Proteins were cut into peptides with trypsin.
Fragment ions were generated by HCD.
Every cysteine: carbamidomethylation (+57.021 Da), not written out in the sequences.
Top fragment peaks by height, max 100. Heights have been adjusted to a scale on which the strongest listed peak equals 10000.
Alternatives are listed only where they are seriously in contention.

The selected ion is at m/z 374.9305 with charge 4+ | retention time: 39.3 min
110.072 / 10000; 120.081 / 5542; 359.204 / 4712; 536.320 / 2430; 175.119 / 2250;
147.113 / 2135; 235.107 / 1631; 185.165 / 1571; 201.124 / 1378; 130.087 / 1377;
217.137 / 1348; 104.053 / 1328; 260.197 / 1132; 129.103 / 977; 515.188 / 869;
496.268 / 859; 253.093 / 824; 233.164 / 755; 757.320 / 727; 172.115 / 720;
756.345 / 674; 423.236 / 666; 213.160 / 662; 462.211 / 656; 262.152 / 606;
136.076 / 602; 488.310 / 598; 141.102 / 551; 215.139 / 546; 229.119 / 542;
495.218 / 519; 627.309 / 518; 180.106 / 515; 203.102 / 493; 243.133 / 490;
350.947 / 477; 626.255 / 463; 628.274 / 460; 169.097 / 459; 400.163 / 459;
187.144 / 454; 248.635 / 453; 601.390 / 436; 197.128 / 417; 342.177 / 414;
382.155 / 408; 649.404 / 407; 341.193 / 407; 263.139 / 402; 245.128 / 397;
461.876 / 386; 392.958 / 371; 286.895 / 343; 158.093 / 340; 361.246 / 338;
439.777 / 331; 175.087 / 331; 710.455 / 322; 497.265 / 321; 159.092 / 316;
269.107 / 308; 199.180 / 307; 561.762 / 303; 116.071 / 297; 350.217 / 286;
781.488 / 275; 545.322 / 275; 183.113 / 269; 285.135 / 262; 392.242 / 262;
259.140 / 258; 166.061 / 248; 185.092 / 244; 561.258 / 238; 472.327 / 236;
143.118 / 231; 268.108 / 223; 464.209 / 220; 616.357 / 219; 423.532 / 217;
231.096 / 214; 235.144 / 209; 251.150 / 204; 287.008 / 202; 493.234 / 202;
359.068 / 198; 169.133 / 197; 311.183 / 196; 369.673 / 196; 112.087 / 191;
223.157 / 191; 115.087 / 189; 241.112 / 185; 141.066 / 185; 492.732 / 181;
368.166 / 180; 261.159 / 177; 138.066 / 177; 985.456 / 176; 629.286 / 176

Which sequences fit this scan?
1) IDFHDIEMHPSR, 0.99

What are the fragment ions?
immonium M (104.053), immonium H (110.072), immonium R-NH3 (112.087), immonium F (120.081), y1-NH3+ (158.093), y1+ (175.119), y3++ (180.106), int. PS (185.092), a2+ (201.124), int. IE-CO (215.139), b2+ (229.119), int. MH-CO (241.112), int. IE (243.133), y2-NH3+ (245.128), y4++ (248.635), int. HD (253.093), y2+ (262.152), int. MH (269.107), int. FH (285.135), y3-H2O+ (341.193), y3-NH3+ (342.177), y3+ (359.204), y6-H2O++ (369.673), int. DFH (400.163), y10+++ (423.532), y11+++ (461.876), y8++ (492.732), y8++ isotope (493.234), int. HDIE (495.218), y4+ (496.268), int. DFHD (515.188), y9++ (561.258), y9++ isotope (561.762), y5+ (627.309), b5+ (628.274), y6+ (756.345)

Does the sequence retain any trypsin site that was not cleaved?
No missed cleavages.

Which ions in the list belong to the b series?
b2 and b5.